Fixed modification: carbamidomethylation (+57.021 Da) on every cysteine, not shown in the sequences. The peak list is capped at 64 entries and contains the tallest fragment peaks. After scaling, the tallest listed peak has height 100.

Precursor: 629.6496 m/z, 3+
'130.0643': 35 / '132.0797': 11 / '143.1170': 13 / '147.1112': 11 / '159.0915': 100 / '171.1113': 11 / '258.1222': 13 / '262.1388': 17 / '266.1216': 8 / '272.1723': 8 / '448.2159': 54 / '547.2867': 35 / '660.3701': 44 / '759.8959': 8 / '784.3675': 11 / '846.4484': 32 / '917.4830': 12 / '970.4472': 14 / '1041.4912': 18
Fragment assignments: a_2 143.1170, y_1 147.1112, Imm-W 159.0915, b_2 171.1113, int WA 258.1222, y_2 262.1388, int AGH 266.1216, y_3 448.2159, y_4 547.2867, y_5 660.3701, b_9 784.3675, y_6 846.4484, y_7 917.4830, b_10 970.4472, b_11 1041.4912
Ranked matches: {"VAAGHFGSGWAWLVWDK": "secure"}
Molecular formula: C92H123N23O21
Error: +0.3 ppm
Intensity explained: 86%
Cleavages seen: 9 of 16
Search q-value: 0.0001
Organism: Toxoplasma gondii
Observed mass: 1885.927 Da
Residues the ladder does not order: V1-A2, A3-G9

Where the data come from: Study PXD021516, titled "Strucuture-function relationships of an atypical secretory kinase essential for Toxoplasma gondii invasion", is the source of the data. Taxonomy: Toxoplasma gondii GT1. Proteins were cut into peptides with trypsin. Acquisition instrument: Q Exactive Plus.